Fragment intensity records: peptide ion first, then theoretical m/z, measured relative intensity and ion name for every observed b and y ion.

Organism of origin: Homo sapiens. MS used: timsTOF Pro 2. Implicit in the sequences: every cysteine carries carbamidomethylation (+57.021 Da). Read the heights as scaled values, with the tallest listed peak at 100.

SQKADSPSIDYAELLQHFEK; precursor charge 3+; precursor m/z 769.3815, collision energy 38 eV
<peaks>
276.155   38 = y2
344.193   81 = b3
401.190   31 = b8^2
401.216   14 = y6^2
415.230   35 = b4
423.224   30 = y3
457.733   71 = b9^2
457.758   55 = y7^2
515.246   100 = b10^2
530.257   13 = b5
560.283   47 = y4
596.778   70 = b11^2
617.289   91 = b6
632.296   45 = b12^2
639.330   44 = y10^2
688.341   11 = y5
696.818   30 = b13^2
696.843   38 = y11^2
753.360   75 = b14^2
796.901   12 = y13^2
801.374   13 = b8
801.425   92 = y6
845.428   65 = y14^2
888.944   47 = y15^2
914.458   40 = b9
914.509   55 = y7
946.457   28 = y16^2
981.976   42 = y17^2
1015.995   76 = b18^2
1029.485   24 = b10
1043.552   30 = y8
1046.023   47 = y18^2
1110.053   32 = y19^2
1114.589   67 = y9
1192.548   81 = b11
1277.652   85 = y10
1392.628   32 = b13
1392.679   30 = y11
1505.763   30 = y12
</peaks>

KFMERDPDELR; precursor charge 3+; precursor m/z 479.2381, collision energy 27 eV
<peaks>
288.203   27 = y2
404.195   9 = b6^2
417.246   53 = y3
580.772   26 = y9^2
629.325   36 = y5
654.306   100 = y10^2
</peaks>

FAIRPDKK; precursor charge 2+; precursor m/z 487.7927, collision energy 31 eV
<peaks>
275.208   9 = y2
332.197   2 = b3
390.235   6 = y3
487.287   7 = y4
488.298   76 = b4
585.351   17 = b5
643.389   8 = y5
700.378   100 = b6
756.473   14 = y6
827.510   29 = y7
828.473   24 = b7
</peaks>

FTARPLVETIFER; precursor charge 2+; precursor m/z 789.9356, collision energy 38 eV
<peaks>
249.123   55 = b2
476.262   43 = b4
564.314   86 = y4
665.362   84 = y5
893.473   92 = y7
914.509   20 = b8
1015.557   100 = b9
1103.609   82 = y9
1128.641   55 = b10
1259.711   24 = y10
1275.710   59 = b11
</peaks>

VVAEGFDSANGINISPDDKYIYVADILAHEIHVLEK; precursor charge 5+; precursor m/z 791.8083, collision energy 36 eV
<peaks>
270.181   39 = b3
389.239   50 = y3
502.780   100 = y8^2
538.298   71 = y9^2
594.840   16 = y10^2
603.314   48 = b6
625.367   29 = y5
651.382   66 = y11^2
708.896   65 = y12^2
744.414   57 = y13^2
867.493   82 = y7
1047.474   12 = b11
1135.115   35 = y19^2
1188.674   28 = y10
1284.671   63 = y22^2
1487.822   12 = y13
</peaks>

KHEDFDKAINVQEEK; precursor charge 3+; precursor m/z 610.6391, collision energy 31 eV
<peaks>
395.204   30 = b3
405.198   11 = y3
430.230   49 = y7^2
450.714   64 = b7^2
486.233   63 = b8^2
510.231   24 = b4
529.796   60 = y9^2
533.257   62 = y4
542.775   61 = b9^2
587.309   69 = y10^2
632.325   100 = y5
657.299   56 = b5
660.843   55 = y11^2
718.357   47 = y12^2
746.368   52 = y6
772.326   25 = b6
782.878   53 = y13^2
842.402   28 = b14^2
851.408   52 = y14^2
859.452   84 = y7
930.489   53 = y8
971.458   67 = b8
1435.706   37 = y12
</peaks>

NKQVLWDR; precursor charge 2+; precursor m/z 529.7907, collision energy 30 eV
<peaks>
470.272   100 = b4
476.225   68 = y3
583.356   15 = b5
589.309   90 = y4
688.378   62 = y5
816.436   56 = y6
</peaks>

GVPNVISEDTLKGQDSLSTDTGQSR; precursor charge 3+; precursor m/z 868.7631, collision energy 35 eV
<peaks>
426.196   100 = y8^2
467.261   51 = b5
548.279   41 = y5
580.345   45 = b6
851.385   17 = y8
964.469   29 = y9
969.456   43 = y18^2
1012.972   76 = y19^2
1069.514   70 = y20^2
1119.048   65 = y21^2
1176.070   28 = y22^2
1479.703   44 = y14
</peaks>

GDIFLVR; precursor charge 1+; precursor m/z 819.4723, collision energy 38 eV
<peaks>
387.271   35 = y3
433.208   27 = b4
534.340   46 = y4
546.292   41 = b5
645.361   17 = b6
647.424   100 = y5
762.451   38 = y6
</peaks>

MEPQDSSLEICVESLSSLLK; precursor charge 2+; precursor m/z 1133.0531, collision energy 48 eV
<peaks>
660.429   24 = y6
747.461   90 = y7
876.504   20 = y8
1130.503   53 = b10
1248.687   100 = y11
</peaks>

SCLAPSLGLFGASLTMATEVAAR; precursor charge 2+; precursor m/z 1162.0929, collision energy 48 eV
<peaks>
361.154   26 = b3
432.191   57 = b4
717.389   74 = y7
899.466   72 = b9
949.477   100 = y9
1424.720   74 = y14
</peaks>

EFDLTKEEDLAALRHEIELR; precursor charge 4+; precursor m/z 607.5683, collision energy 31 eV
<peaks>
288.203   16 = y2
398.719   13 = y6^2
417.246   14 = y3
530.330   7 = y4
533.312   17 = y8^2
554.246   10 = b9^2
568.830   14 = y9^2
604.349   100 = y10^2
606.277   7 = b5
659.372   16 = y5
718.404   9 = y12^2
738.367   4 = b13^2
782.926   17 = y13^2
796.431   9 = y6
847.447   17 = y14^2
863.415   17 = b7
911.495   12 = y15^2
962.018   15 = y16^2
1149.608   15 = y19^2
</peaks>

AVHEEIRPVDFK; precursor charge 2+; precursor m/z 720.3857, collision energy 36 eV
<peaks>
294.181   100 = y2
308.172   56 = b3
409.208   86 = y3
437.214   36 = b4
566.257   40 = b5
605.329   29 = y5
679.341   19 = b6
761.430   48 = y6
874.515   18 = y7
932.495   14 = b8
1003.557   84 = y8
1132.600   33 = y9
1146.590   19 = b10
1269.659   33 = y10
</peaks>